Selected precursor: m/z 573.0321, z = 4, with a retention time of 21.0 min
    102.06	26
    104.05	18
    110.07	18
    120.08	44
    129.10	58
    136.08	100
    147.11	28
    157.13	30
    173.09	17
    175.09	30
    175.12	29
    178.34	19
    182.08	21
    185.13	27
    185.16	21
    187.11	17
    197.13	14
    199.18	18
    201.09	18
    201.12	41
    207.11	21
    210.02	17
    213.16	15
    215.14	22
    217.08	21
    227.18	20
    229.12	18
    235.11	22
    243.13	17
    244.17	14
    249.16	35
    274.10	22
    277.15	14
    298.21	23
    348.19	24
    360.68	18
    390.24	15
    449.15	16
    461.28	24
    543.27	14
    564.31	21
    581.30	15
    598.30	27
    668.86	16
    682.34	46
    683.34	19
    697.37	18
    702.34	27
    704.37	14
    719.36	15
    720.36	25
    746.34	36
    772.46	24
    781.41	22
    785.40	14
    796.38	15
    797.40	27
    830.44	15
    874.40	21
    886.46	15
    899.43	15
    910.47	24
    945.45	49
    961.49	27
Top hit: MALKEELASEEIAQDEFHAK
Confidence: strong
Modifications: none | Error: -0.1 ppm | Share of listed intensity explained: 29% | Bond coverage: 6 of 19 | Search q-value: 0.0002 | Protein's organism: Vibrio cholerae
Assignments: 102.06 is imm(E), 104.05 is imm(M), 110.07 is imm(H), 120.08 is imm(F), 129.10 is y1-H2O, 147.11 is y1, 175.09 is a2, 201.12 is y2-NH3, 243.13 is y4-NH3²⁺, 543.27 is b10-NH3²⁺, 702.34 is b6, 746.34 is y6, 874.40 is y7, 886.46 is b8, 945.45 is y8

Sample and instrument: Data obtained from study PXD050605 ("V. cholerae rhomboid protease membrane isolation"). Organism: Vibrio cholerae O1 biovar El Tor str. N16961. Recorded for this sample: strain: N16961; material: membrane fraction; fraction: gel band 10. The protease here was trypsin. Measured on Orbitrap Fusion Lumos.